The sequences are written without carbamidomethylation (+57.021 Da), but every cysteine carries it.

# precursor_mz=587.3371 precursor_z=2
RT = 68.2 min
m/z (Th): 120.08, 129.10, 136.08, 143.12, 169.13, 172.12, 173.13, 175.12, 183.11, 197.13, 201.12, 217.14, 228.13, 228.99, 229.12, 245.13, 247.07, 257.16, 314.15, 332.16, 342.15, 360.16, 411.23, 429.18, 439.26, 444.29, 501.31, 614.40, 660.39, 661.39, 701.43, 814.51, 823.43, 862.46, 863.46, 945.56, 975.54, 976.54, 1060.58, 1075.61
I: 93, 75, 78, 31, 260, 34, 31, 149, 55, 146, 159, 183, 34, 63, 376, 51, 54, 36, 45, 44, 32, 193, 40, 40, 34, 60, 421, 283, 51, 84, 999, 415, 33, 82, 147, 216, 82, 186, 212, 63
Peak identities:
175.12 y1
201.12 a2
217.14 internal ML-CO
228.13 internal LGG
229.12 b2
245.13 internal ML
247.07 internal DM
257.16 y2-NH3
332.16 a3
342.15 b3-H2O
360.16 b3
444.29 y4
501.31 y5
614.40 y6
701.43 y7
814.51 y8
945.56 y9
1060.58 y10
Ranked matches:
1. LDMLSLGGIVR 99%
Theoretical neutral mass: 1172.6587 Da
Matched intensity: 69%
Cleavages seen: 8 of 10
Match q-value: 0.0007
Measured neutral mass: 1172.660 Da

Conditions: Sample conditions: organism: Metallosphaera javensis; material: whole cells; treatment: none (host monoculture). Proteins were subjected to digestion with trypsin. Measured on Orbitrap Exploris 480 (HCD).